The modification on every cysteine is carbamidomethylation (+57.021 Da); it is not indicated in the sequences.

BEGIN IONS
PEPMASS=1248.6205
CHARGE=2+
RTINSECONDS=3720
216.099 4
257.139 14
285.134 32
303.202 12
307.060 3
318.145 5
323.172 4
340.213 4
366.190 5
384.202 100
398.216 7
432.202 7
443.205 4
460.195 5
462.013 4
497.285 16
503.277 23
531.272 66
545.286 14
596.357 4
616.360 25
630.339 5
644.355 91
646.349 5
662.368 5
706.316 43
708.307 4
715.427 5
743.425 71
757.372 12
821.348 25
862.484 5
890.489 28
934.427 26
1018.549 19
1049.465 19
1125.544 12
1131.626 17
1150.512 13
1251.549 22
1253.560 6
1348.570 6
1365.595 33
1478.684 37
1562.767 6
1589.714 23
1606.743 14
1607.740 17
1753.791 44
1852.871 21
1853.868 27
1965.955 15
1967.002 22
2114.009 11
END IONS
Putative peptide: VFHFLVFQLNTTDLDCNEGVK (99%)
Modifications: only the fixed ones; Theoretical neutral mass: 2495.2155 Da; Share of listed intensity explained: 89%; Bonds covered: 15 of 20; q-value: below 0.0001
Fragment matches: NT internal = 216.099 | FH-CO internal = 257.139 | FH internal = 285.134 | y3+ = 303.202 | b3-H2O+ = 366.190 | b3+ = 384.202 | HFL internal = 398.216 | FHF internal = 432.202 | HFLV internal = 497.285 | a4+ = 503.277 | b4+ = 531.272 | FHFL internal = 545.286 | a5+ = 616.360 | b5+ = 644.355 | y6+ = 706.316 | a6+ = 715.427 | b6+ = 743.425 | y7+ = 821.348 | b7+ = 890.489 | y8+ = 934.427 | b8+ = 1018.549 | y9+ = 1049.465 | y19++ = 1125.544 | b9+ = 1131.626 | y10+ = 1150.512 | y11+ = 1251.549 | y12-NH3+ = 1348.570 | y12+ = 1365.595 | y13+ = 1478.684 | y14-NH3+ = 1589.714 | y14+ = 1606.743 | y14+ 13C = 1607.740 | y15+ = 1753.791 | y16+ = 1852.871 | y16+ 13C = 1853.868 | y17+ = 1965.955

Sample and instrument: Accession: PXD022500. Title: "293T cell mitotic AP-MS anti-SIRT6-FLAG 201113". Species sampled: Homo sapiens. Protease for the digest: trypsin. Setup: Q Exactive HF, HCD.